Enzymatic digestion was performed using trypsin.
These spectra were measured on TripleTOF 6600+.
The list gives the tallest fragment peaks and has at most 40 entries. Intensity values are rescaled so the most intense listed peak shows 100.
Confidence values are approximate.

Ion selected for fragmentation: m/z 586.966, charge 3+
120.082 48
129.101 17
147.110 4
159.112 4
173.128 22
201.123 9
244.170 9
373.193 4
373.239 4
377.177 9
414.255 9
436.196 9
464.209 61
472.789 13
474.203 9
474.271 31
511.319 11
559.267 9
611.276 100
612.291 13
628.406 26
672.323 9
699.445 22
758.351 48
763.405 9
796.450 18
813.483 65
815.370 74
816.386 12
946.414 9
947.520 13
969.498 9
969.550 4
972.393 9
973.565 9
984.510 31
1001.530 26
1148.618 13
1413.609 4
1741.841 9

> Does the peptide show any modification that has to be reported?
No reportable modification.

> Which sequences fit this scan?
KSIISVANMGFFSSDR 0.99

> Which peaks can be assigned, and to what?
  377.18 y3
  464.21 y4
  611.28 y5
  758.35 y6
  815.37 y7
  946.41 y8
  628.41 b6
  699.45 b7
  813.48 b8
  1001.53 b10
  1148.62 b11
  511.32 b5-H2O
  796.45 b8-NH3
  984.51 b10-NH3
  173.13 int(SI-CO)
  201.12 int(SI)
  120.08 Imm-F

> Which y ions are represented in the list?
y3, y4, y5, y6, y7 and y8.